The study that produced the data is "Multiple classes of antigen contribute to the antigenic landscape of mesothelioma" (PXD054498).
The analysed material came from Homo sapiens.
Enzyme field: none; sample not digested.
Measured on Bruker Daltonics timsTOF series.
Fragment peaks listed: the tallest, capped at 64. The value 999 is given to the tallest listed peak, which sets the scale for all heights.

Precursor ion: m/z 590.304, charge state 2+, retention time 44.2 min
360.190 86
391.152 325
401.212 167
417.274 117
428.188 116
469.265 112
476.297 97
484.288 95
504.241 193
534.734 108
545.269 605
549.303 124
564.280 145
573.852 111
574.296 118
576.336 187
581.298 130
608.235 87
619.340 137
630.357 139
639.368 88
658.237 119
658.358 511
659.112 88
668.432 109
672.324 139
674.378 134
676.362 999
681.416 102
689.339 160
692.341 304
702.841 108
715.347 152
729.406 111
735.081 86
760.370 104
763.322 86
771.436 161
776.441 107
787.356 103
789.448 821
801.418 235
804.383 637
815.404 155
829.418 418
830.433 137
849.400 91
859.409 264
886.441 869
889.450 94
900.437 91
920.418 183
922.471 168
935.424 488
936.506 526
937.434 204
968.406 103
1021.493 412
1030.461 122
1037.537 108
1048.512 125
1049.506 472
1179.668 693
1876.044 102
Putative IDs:
1. NEFLGKDMLI (99%)
Modifications: none
Matched intensity: 38%
Backbone bonds with an ion: 8 of 9
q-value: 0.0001
Protein: Microtubule-actin cross-linking factor 1, isoforms 1/2/3/4/5 (MACF1, Q9UPN3)
Location: 2791-2800
Organism: Homo sapiens
Fragment assignments:
360.190 86 n/a
391.152 325 b3
401.212 167 n/a
417.274 117 n/a
428.188 116 n/a
469.265 112 n/a
476.297 97 n/a
484.288 95 n/a
504.241 193 b4
534.734 108 n/a
545.269 605 n/a
549.303 124 n/a
564.280 145 n/a
573.852 111 n/a
574.296 118 n/a
576.336 187 n/a
581.298 130 p-H2O++
608.235 87 n/a
619.340 137 y5
630.357 139 n/a
639.368 88 n/a
658.237 119 n/a
658.358 511 y6-H2O
659.112 88 n/a
668.432 109 n/a
672.324 139 b6-NH3
674.378 134 n/a
676.362 999 y6
681.416 102 n/a
689.339 160 b6
692.341 304 n/a
702.841 108 n/a
715.347 152 n/a
729.406 111 n/a
735.081 86 n/a
760.370 104 n/a
763.322 86 n/a
771.436 161 y7-H2O
776.441 107 n/a
787.356 103 b7-NH3
789.448 821 y7
801.418 235 n/a
804.383 637 b7
815.404 155 n/a
829.418 418 n/a
830.433 137 n/a
849.400 91 n/a
859.409 264 n/a
886.441 869 n/a
889.450 94 n/a
900.437 91 n/a
920.418 183 n/a
922.471 168 n/a
935.424 488 b8
936.506 526 y8
937.434 204 n/a
968.406 103 n/a
1021.493 412 n/a
1030.461 122 n/a
1037.537 108 n/a
1048.512 125 b9
1049.506 472 n/a
1179.668 693 n/a
1876.044 102 n/a